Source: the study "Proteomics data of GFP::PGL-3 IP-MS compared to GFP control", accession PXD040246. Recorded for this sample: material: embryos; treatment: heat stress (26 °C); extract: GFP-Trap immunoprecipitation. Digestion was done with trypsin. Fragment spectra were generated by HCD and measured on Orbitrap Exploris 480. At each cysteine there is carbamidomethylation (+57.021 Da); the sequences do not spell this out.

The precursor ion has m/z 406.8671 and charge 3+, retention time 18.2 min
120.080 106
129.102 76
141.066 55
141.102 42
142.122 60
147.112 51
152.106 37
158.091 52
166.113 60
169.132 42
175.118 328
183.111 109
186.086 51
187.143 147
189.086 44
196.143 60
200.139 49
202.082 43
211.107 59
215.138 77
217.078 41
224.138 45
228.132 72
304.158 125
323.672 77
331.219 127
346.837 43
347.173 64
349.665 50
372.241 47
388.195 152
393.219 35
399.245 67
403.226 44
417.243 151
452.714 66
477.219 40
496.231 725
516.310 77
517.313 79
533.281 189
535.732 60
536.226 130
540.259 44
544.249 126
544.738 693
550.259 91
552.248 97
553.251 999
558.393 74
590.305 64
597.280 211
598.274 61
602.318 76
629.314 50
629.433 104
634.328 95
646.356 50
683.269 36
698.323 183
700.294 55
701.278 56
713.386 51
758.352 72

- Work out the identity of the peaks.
  175.118 = y1, 331.219 = y2, 166.113 = y2^2, 323.672 = y4^2, 388.195 = y5^2, 452.714 = y6^2, 496.231 = y7^2, 553.251 = y8^2, 228.132 = b2, 158.091 = y1-NH3, 629.314 = y4-NH3, 758.352 = y5-NH3, 544.249 = y8-H2O^2, 544.738 = y8-NH3^2, 211.107 = b2-NH3, 200.139 = a2, 189.086 = internal SE-CO, 202.082 = internal NS, 217.078 = internal SE

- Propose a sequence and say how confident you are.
  1. LNSEEWERR	confident, 99%